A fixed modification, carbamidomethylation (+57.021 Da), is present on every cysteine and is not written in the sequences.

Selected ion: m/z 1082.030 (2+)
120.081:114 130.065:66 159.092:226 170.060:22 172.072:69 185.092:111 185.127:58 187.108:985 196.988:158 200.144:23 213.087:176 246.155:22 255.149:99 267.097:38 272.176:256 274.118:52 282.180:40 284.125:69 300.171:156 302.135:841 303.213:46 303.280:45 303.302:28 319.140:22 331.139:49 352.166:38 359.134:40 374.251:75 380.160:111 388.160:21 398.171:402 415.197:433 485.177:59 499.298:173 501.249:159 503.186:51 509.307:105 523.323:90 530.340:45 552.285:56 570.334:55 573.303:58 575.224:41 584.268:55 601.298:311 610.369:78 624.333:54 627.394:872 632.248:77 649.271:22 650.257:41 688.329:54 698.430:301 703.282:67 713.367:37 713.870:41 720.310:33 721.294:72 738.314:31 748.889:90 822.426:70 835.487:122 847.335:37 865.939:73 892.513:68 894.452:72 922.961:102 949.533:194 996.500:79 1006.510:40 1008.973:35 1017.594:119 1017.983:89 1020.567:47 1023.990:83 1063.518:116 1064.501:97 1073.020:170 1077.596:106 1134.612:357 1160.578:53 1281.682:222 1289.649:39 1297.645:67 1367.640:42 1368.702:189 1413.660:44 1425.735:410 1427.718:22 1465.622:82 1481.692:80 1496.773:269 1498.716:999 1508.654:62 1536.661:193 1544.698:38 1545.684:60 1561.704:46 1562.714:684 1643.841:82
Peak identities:
627.394,y6
1425.735,y16
1134.612,y13
698.430,y7
1496.773,y17
1281.682,y14
949.533,y10
1536.661,b18
1368.702,y15
1073.020,precursor-H2O++
835.487,y8
120.081,Imm-F
1077.596,y12
922.961,y21++
748.889,y17++
1465.622,b17
1643.841,y18
996.500,y22++
610.369,y6-NH3
374.251,y3
865.939,y19++
721.294,b8-NH3
894.452,y20++
822.426,y18++
172.072,b2
892.513,y9
503.186,b6-NH3
1020.567,y11
303.213,y2
530.340,y5
650.257,b7-NH3
713.870,y16++ isotope
359.134,b4-NH3
713.367,y16++
1008.973,b23++
720.310,b8-H2O
738.314,b8
319.140,b3
649.271,b7-H2O
Best hit: GNFGGSFAGSFGGAGGHAPGVARK
Chance of being right: 0.99
PTMs: none
Monoisotopic mass: 2162.0406 Da
Intensity explained: 36%
Backbone bonds with an ion: 21 of 23
Protein: Heterogeneous nuclear ribonucleoprotein M (HNRNPM, P52272)
Residues: 628-651
Residues the ladder does not order: G1-N2, G20-V21

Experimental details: Sample: Homo sapiens. Conditions of this sample: strain: HEK293; material: cells; extract: total proteome; method: SILAC labelling; fraction: 12. Proteins were proteolysed with trypsin. Fragmentation type: HCD.